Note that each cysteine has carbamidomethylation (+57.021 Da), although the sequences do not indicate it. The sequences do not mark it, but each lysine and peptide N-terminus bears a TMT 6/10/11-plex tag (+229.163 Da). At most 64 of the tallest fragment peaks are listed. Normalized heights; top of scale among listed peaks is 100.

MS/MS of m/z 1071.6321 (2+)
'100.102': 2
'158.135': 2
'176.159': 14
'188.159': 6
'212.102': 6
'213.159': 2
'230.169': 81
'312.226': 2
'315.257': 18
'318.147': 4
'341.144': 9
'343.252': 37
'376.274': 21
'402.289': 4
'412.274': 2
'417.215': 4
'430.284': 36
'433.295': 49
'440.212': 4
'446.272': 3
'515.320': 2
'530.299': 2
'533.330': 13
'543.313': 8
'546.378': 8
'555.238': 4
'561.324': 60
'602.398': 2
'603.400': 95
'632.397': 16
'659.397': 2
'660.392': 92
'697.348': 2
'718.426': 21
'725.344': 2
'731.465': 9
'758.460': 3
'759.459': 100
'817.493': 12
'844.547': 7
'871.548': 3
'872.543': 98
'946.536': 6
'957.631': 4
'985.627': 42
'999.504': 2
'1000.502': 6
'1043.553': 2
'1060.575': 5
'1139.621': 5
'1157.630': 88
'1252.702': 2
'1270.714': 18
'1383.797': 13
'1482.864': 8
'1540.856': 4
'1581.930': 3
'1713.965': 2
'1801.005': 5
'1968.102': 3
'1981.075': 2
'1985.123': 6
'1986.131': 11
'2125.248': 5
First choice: LSMVVLLPNEVDGLGK
Reliability: 99%
PTMs: only the fixed ones
Molecular formula: C91[13C]8H170N20[15N]2O27S
Calculated mass: 2141.2536 Da
Precursor mass error: -1.8 ppm
Bonds covered: 15 of 15
Species: Nematostella vectensis
Measured neutral mass: 2141.250 Da
Residues whose order the peaks leave open: none
Explained peaks:
y1: 376.274
y2: 433.295
y3: 546.378
y4: 603.400
y5: 718.426
y6: 817.493
y7: 946.536
y8: 1060.575
y9: 1157.630
y10: 1270.714
y11: 1383.797
y12: 1482.864
y13: 1581.930
b1: 343.252
b2: 430.284
b3: 561.324
b4: 660.392
b5: 759.459
b6: 872.543
b7: 985.627
y8-NH3: 1043.553
y9-H2O: 1139.621
y10-H2O: 1252.702
b2-H2O: 412.274
b3-H2O: 543.313
a1: 315.257
a2: 402.289
a3: 533.330
a4: 632.397
a5: 731.465
a6: 844.547
a7: 957.631
int(PN): 212.102
int(VL): 213.159
int(VVL): 312.226
int(SMV): 318.147
int(PNE): 341.144
int(SMVV): 417.215
int(PNEV): 440.212
int(PNEVD): 555.238
cleaved tag: 230.169

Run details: The sample comes from Nematostella vectensis. Proteins were proteolysed with trypsin. Data acquired on Q Exactive.